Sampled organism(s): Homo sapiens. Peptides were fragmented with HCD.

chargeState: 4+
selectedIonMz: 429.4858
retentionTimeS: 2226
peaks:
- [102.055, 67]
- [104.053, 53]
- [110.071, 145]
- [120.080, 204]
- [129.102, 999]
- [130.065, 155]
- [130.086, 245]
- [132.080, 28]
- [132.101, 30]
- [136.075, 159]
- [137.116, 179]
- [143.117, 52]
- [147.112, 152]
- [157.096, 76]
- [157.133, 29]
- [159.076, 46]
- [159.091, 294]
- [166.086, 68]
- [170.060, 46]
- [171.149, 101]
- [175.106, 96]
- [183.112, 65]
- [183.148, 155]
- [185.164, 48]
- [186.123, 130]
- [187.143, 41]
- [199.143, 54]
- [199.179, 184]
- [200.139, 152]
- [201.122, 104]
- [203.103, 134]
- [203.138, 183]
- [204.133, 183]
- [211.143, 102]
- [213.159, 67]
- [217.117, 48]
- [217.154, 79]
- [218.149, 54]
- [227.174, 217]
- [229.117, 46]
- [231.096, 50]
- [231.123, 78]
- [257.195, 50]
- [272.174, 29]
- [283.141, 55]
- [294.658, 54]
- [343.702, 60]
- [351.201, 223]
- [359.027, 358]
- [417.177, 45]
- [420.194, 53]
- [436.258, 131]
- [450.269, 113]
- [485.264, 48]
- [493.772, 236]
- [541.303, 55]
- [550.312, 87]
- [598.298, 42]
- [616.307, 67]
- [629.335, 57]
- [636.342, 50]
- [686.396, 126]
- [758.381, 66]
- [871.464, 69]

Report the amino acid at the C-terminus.
Lysine (K).

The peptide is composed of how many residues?
Length: 15 residues.

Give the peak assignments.
y1-H2O at 129.102; W immonium at 159.091; y1-NH3 at 130.086; y9++ at 493.772; y3 at 351.201; F immonium at 120.080; y2 at 204.133; b2 at 200.139; y1 at 147.112; H immonium at 110.071; y8++ at 436.258; y2-H2O at 186.123; y6 at 686.396; y4 at 450.269; y10++ at 550.312; E immonium at 102.055; b5 at 616.307; b2-NH3 at 183.112; y6++ at 343.702; y10-H2O++ at 541.303; y9-NH3++ at 485.264; int TEW at 417.177; b5-H2O at 598.298

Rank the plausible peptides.
AKTEWLDGKHVVFGK 99%

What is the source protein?
Peptidyl-prolyl cis-trans isomerase A (PPIA, P62937), residues 117 to 131.